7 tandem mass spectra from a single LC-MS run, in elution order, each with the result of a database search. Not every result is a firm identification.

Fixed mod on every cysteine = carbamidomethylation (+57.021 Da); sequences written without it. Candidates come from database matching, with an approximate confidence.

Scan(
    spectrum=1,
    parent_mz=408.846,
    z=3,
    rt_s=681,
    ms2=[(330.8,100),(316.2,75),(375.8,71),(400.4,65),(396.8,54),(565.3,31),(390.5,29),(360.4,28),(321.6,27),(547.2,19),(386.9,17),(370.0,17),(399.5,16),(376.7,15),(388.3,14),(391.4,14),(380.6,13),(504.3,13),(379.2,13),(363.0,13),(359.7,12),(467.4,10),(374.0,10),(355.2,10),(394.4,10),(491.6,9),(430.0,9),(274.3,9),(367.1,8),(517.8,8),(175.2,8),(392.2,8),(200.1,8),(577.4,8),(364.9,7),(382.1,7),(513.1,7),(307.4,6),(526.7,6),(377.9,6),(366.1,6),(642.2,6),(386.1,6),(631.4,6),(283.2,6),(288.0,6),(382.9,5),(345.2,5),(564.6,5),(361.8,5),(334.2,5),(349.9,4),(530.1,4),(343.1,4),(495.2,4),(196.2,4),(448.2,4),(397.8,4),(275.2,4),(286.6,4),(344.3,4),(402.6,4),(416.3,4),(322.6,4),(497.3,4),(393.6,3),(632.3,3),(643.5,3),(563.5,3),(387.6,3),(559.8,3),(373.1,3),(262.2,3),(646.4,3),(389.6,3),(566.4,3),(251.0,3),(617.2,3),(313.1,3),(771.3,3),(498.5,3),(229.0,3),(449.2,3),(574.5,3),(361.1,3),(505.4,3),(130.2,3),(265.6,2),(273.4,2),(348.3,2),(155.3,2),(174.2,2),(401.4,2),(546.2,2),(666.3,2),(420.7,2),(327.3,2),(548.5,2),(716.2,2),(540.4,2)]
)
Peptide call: AKS[+79.9663]PTPDGSER (confidence 0.90); AKSPT[+79.9663]PDGSER (confidence 0.10)
Modified residues: phosphorylation on S3; Cleavages seen: 5 of 10; Precursor neutral mass: 1223.516 Da
Peak annotations for the first candidate: 175.2 y1 | 200.1 b2 | 274.3 b5-H2O(2+) | 330.8 y6(2+) | 367.1 b3 | 430.0 y8(2+) | 448.2 y4 | 467.4 b5-H3PO4 | 504.3 y9-H2O(2+) | 547.2 b5-H2O | 565.3 b5 | 566.4 b5 M+1

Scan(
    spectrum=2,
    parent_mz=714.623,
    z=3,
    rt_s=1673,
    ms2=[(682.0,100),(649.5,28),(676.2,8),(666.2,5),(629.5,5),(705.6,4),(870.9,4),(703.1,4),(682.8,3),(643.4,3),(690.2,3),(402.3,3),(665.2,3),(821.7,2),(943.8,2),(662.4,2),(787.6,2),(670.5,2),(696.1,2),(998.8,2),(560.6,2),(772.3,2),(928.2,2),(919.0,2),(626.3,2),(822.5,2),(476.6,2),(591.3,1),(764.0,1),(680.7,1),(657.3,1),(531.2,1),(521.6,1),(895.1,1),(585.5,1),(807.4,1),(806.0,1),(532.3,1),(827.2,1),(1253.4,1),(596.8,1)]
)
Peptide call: SAKDS[+79.9663]ASS[+79.9663]EEETDLEKQK (confidence 0.30); SAKDS[+79.9663]AS[+79.9663]SEEETDLEKQK (confidence 0.25); SAKDSAS[+79.9663]S[+79.9663]EEETDLEKQK (confidence 0.15); SAKDS[+79.9663]ASSEEET[+79.9663]DLEKQK (confidence 0.10)
Precursor neutral mass: 2140.847 Da
Peak annotations for the first candidate: 402.3 b4 | 666.2 b17(3+) | 682.0 parent-H3PO4(3+) | 703.1 y12-H3PO4(2+) | 787.6 y13(2+) | 943.8 y16-H3PO4(2+)

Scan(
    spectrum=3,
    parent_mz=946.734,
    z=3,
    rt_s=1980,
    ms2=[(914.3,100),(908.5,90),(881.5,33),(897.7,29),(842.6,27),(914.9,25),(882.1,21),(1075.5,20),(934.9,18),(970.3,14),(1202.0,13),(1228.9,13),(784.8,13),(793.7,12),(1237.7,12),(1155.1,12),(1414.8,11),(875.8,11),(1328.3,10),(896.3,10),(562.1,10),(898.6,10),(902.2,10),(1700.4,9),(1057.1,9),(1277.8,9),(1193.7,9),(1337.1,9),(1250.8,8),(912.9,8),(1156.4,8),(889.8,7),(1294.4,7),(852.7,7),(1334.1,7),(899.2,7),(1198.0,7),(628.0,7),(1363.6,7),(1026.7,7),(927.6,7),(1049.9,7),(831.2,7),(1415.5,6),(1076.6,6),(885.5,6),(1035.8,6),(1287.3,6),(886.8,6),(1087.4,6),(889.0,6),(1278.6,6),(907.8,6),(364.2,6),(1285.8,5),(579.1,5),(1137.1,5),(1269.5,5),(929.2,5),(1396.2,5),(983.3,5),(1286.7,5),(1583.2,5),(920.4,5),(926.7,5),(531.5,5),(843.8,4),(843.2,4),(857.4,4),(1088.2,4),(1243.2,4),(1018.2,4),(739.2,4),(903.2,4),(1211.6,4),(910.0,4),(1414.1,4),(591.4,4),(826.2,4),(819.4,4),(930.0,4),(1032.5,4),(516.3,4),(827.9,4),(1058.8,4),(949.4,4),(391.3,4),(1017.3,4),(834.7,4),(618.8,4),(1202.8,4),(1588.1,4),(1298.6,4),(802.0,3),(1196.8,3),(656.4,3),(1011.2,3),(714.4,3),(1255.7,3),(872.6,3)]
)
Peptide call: HEAPSS[+79.9663]PLAGQPCGDDQNASPSKLS[+79.9663]K (confidence 0.30); HEAPSS[+79.9663]PLAGQPCGDDQNASPS[+79.9663]KLSK (confidence 0.20); HEAPSS[+79.9663]PLAGQPCGDDQNAS[+79.9663]PSKLSK (confidence 0.20); HEAPS[+79.9663]SPLAGQPCGDDQNASPSKLS[+79.9663]K (confidence 0.10)
Precursor neutral mass: 2837.180 Da
Peak annotations for the first candidate: 562.1 y15(3+) | 739.2 y6 | 793.7 y14(2+) | 826.2 y7 | 842.6 y15(2+) or b24(3+) | 857.4 y16-H3PO4(2+) | 881.5 b8-H2O | 899.2 b8 | 934.9 y17(2+) | 970.3 b9 or y18(2+) | 1049.9 b21-H3PO4(2+) | 1075.5 y20(2+) | 1156.4 y11-H3PO4 | 1193.7 y22-H2O(2+) or y22-NH3(2+) | 1202.0 y23-H3PO4(2+) | 1237.7 y24-H3PO4(2+) | 1250.8 y23(2+) | 1277.8 y24-H2O(2+) or y24-NH3(2+)

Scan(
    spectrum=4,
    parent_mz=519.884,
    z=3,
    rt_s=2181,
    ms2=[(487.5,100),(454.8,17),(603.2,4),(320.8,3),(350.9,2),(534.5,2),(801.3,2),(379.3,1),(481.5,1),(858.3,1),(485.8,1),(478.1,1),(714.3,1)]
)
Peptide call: [-17.0265]-QGT[+79.9663]PVPASGPAAAY[+79.9663]K (confidence 0.80); [-17.0265]-QGTPVPAS[+79.9663]GPAAAY[+79.9663]K (confidence 0.05)
Precursor neutral mass: 1556.630 Da
Peak annotations for the first candidate: 487.5 parent-H3PO4(3+) | 603.2 y5 | 714.3 b7 | 801.3 b8 | 858.3 b9

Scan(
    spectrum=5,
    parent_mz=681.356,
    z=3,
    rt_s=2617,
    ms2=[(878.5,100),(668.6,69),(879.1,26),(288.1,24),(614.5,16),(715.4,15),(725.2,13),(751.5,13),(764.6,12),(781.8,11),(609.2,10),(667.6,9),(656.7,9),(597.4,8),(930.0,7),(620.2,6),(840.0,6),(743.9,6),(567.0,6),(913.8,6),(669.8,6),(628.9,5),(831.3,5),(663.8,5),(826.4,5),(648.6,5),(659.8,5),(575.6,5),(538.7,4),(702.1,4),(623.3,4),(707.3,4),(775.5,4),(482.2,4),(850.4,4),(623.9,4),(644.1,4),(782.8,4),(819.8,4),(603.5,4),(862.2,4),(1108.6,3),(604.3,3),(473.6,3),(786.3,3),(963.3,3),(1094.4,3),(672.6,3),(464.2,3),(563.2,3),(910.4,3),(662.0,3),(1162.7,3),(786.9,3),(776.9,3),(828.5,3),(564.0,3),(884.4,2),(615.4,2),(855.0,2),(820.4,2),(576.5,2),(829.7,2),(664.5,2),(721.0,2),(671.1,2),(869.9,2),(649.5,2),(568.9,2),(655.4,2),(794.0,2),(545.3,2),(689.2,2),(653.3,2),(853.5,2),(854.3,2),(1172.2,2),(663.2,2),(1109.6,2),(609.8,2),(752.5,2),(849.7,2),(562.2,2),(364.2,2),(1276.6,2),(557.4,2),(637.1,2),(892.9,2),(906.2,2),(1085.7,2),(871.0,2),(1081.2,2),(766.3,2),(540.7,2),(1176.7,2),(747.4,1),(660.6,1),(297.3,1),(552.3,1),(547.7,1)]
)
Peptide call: TDFETIPQQRPIALPCR (confidence 0.99)
Modified residues: only the fixed ones; Cleavages seen: 5 of 16; Precursor neutral mass: 2041.046 Da
Peak annotations: 545.3 y4 | 609.2 b10(2+) | 668.6 y11(2+) | 707.3 b6 | 725.2 y12(2+) | 775.5 y13(2+) | 826.4 y7

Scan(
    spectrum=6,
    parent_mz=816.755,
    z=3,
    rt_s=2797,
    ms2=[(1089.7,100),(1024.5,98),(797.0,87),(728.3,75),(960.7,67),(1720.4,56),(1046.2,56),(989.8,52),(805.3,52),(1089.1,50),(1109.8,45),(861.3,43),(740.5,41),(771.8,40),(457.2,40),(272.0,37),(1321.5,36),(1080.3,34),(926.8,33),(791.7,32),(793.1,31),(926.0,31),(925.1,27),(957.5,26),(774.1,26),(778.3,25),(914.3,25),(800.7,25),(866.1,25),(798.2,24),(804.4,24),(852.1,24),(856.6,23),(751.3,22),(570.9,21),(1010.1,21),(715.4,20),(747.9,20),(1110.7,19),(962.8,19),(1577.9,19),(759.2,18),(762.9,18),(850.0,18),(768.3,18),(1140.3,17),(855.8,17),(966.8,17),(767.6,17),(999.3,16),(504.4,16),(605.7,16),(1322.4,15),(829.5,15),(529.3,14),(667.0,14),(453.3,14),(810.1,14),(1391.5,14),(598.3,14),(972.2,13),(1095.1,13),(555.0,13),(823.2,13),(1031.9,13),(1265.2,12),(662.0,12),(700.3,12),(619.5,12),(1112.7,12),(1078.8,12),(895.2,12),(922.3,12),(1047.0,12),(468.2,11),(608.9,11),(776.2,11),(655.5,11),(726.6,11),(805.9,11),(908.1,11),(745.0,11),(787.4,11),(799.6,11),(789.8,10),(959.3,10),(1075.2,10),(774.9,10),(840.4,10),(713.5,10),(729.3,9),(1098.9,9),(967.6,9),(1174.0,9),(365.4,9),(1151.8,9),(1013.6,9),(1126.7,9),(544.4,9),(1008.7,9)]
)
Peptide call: MLGVQAQKPPPGQWTTPPFDPR (confidence 0.99)
Modified residues: none; Cleavages seen: 7 of 21; Precursor neutral mass: 2447.243 Da
Peak annotations: 272.0 y2 | 529.3 b5 | 667.0 b13(2+) | 700.3 a7 or y12(2+) | 728.3 y6 or b7 | 797.0 y14(2+) | 861.3 y15(2+) or b16(2+) | 925.1 y16(2+) | 960.7 y17(2+) | 1024.5 y18(2+) | 1031.9 b19(2+) | 1089.1 b20(2+)

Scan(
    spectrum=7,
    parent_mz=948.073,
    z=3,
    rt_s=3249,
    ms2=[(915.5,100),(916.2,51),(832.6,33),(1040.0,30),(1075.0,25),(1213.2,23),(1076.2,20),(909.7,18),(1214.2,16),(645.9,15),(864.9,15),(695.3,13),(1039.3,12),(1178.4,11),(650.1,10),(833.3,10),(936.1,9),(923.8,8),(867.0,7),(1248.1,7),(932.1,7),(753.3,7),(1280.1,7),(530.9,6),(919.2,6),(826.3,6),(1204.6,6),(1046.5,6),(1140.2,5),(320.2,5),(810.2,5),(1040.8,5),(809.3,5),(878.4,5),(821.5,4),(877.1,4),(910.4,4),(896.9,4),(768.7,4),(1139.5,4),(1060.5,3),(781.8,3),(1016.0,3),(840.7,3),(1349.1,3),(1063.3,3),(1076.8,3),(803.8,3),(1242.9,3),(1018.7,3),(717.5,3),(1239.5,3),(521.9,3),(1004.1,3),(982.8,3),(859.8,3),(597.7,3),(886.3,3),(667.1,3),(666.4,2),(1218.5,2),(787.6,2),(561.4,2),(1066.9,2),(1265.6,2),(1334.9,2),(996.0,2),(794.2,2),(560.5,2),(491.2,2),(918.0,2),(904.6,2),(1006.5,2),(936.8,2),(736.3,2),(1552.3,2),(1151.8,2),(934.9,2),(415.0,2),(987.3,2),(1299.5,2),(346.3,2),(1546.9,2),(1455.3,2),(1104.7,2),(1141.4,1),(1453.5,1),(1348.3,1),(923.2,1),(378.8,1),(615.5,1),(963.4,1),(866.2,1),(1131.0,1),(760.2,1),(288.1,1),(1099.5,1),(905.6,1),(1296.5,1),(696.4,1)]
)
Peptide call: SYS[+79.9663]FEASEEDLDVDDKVEELMRR (confidence 0.85); S[+79.9663]YSFEASEEDLDVDDKVEELMRR (confidence 0.15)
Modified residues: phosphorylation on S3; Cleavages seen: 11 of 22; Precursor neutral mass: 2841.197 Da
Peak annotations for the first candidate: 320.2 b3-H3PO4 | 530.9 y8(2+) | 645.9 y10(2+) | 667.1 b6-H3PO4 | 695.3 y11(2+) | 833.3 y6 | 864.9 y21(3+) | 867.0 y14(2+) | 915.5 parent-H3PO4(3+) | 996.0 y16(2+) | 1039.3 y17(2+) | 1060.5 y8 | 1075.0 y18(2+) | 1139.5 y19(2+) | 1213.2 y20(2+)

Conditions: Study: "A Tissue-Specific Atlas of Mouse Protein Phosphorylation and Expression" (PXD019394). The biological material was derived from Mus musculus. Experimental condition: run type: fraction series; material: testis; extract: phosphopeptides, SCX-IMAC enrichment; fraction: 10. The proteins were cleaved with trypsin. Tandem mass spectra were obtained on LTQ Orbitrap by means of CID fragmentation. Fragment tolerance: 0.5 m/z.